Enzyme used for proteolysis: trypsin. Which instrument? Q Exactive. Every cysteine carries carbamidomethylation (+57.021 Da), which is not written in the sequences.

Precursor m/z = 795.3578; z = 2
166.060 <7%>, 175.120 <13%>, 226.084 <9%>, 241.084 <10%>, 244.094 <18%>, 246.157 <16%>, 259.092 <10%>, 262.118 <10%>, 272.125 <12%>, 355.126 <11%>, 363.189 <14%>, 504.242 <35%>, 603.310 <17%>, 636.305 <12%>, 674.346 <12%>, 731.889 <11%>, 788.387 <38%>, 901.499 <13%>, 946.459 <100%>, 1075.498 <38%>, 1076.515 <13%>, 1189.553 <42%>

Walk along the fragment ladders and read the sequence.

At charge 2+, a precursor m/z of 795.3578 gives a neutral mass of 1588.701 Da.

We read the y series from the C-terminus, starting from water plus a proton (19.018):
y1 175.120: +156.102 = R
y2 246.157: +71.037 = A
y4 504.242: +258.085 = perhaps E + E
y5 603.310: +99.068 = V
y6 674.346: +71.036 = A
y7 788.387: +114.041 = N
y9 946.459: +158.072 = a mass that would fit A + S, or G + T
y10 1075.498: +129.039 = E
y11 1189.553: +114.055 = N
The last y ion falls 400.16 short of MH+, which corresponds to a gap that this step does not resolve

Together the steps give [400.16]NE[158.072]NAV[258.085]AR, with each open stretch written as its mass.

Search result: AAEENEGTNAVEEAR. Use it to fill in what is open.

AAEE accounts for the 400.16 gap (calc. 400.159).
GT accounts for the 158.072 gap (calc. 158.069).
EE accounts for the 258.085 gap (calc. 258.085).
Its calculated mass is 1588.697 Da, and the precursor gives 1588.701.

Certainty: almost certain
Explained peaks:
- 175.120: y1
- 226.084: internal-EN-H2O
- 241.084: internal-EE-H2O
- 244.094: internal-EN
- 246.157: y2
- 259.092: internal-EE
- 272.125: b3
- 504.242: y4
- 603.310: y5
- 674.346: y6
- 788.387: y7
- 946.459: y9
- 1075.498: y10
- 1189.553: y11